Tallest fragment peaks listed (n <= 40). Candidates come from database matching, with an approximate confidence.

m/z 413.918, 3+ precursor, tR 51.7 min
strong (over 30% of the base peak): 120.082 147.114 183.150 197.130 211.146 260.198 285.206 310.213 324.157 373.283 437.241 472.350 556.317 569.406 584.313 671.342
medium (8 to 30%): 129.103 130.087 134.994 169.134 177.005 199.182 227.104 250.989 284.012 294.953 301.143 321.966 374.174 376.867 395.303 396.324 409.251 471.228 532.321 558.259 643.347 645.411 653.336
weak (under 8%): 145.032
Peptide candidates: {"LPPEFSPVIIK": "98%"}
PTMs: none; Monoisotopic mass: 1238.7275 Da; Matched intensity: 87%; Bond coverage: 8 of 10; Source protein: Constitutive coactivator of PPAR-gamma-like protein 1 (FAM120A, Q9NZB2); Residues: 633-643; Precursor neutral mass: 1238.732 Da; Residues whose order the peaks leave open: L1-P2, P3-E4
Fragment annotation: 569.406: y5, 285.206: y5²⁺, 584.313: b5, 373.283: y3, 120.082: immonium F, 197.130: int PV, 310.213: int PVI, 147.114: y1, 437.241: b4, 260.198: y2, 211.146: b2, 556.317: a5, 183.150: a2, 472.350: y4, 671.342: b6, 324.157: int PPE, 169.134: int PV-CO, 129.103: y1-H2O, 471.228: int PPEF, 227.104: int PE, 130.087: y1-NH3, 653.336: b6-H2O, 558.259: int PPEFS, 643.347: a6, 374.174: int PEF

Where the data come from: The material is from Homo sapiens. Protein cleavage by trypsin. For these spectra the fragmentation method was HCD.